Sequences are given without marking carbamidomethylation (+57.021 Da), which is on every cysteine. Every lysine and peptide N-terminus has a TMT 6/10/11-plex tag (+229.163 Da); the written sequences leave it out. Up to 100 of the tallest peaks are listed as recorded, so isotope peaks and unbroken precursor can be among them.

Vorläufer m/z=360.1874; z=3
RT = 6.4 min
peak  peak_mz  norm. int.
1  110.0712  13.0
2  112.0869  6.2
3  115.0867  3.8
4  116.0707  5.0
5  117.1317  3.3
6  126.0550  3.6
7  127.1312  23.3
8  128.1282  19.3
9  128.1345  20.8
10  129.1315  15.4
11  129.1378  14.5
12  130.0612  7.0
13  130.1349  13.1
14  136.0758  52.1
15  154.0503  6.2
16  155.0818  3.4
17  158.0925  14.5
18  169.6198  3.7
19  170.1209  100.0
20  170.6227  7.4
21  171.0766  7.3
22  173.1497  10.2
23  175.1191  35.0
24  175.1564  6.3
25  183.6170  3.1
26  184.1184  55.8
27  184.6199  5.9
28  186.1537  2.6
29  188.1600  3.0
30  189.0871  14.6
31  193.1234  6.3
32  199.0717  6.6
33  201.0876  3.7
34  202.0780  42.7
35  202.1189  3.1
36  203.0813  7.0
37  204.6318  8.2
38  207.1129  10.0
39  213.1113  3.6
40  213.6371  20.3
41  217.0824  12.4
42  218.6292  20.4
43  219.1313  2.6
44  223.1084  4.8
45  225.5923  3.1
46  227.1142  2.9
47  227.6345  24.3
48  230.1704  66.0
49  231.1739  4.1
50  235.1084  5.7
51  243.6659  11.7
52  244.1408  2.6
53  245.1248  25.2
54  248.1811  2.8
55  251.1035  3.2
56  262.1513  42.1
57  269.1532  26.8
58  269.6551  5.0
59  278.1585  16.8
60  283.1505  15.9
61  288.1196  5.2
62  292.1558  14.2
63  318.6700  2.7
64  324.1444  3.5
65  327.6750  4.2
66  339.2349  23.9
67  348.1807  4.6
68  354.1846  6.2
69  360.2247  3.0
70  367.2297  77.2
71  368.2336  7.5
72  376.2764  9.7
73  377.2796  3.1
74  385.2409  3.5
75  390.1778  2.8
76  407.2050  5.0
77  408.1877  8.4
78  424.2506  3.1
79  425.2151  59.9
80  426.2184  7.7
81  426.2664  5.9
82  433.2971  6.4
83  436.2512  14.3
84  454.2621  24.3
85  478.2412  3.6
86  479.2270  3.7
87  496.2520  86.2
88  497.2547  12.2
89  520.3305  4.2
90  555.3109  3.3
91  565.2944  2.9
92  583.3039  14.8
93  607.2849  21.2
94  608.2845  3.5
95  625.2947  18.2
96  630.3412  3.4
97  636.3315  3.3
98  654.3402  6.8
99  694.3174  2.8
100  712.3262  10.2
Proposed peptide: HSEAYSR, very high
Mods: only the fixed ones; Mass error: -0.2 ppm; Share of listed intensity explained: 73%; Backbone bonds with an ion: 6 of 6; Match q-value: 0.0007
Peak assignments:
mz,ion
110.0712,immonium H
112.0869,immonium R-NH3
127.1312,reporter ion
128.1282,reporter ion
128.1345,reporter ion
129.1315,reporter ion
129.1378,reporter ion
130.1349,reporter ion
136.0758,immonium Y
158.0925,y1-NH3
175.1191,y1
184.1184,b1 2+
184.6199,b1 2+ isotope
189.0871,internal-SE-CO
199.0717,internal-SE-H2O
201.0876,internal-EA
207.1129,internal-AY-CO
213.1113,y3 2+
217.0824,internal-SE
218.6292,b2-H2O 2+
219.1313,b2-H2O 2+ isotope
223.1084,internal-YS-CO
227.6345,b2 2+
230.1704,cleaved tag
231.1739,cleaved tag isotope
235.1084,internal-AY
244.1408,y2-H2O
245.1248,y2-NH3
251.1035,internal-YS
262.1513,y2
283.1505,b3-H2O 2+
288.1196,internal-SEA
292.1558,b3 2+
318.6700,b4-H2O 2+
327.6750,b4 2+
339.2349,a1
354.1846,prec-H2O 3+
367.2297,b1
368.2336,b1 isotope
407.2050,y3-H2O
408.1877,y3-NH3
425.2151,y3
426.2184,y3 isotope
426.2664,a2
436.2512,b2-H2O
454.2621,b2
478.2412,y4-H2O
479.2270,y4-NH3
496.2520,y4
497.2547,y4 isotope
555.3109,a3
565.2944,b3-H2O
583.3039,b3
607.2849,y5-H2O
608.2845,y5-H2O isotope
625.2947,y5
636.3315,b4-H2O
654.3402,b4
694.3174,y6-H2O
712.3262,y6

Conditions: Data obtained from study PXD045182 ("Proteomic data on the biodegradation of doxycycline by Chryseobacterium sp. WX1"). Organism(s): Chryseobacterium sp. P567. Conditions of this sample: strain: WX1; material: cells; time: 24 h; medium: doxycycline degradation medium. Peptides were generated by digestion with trypsin. Acquisition: HCD on Orbitrap Exploris 480.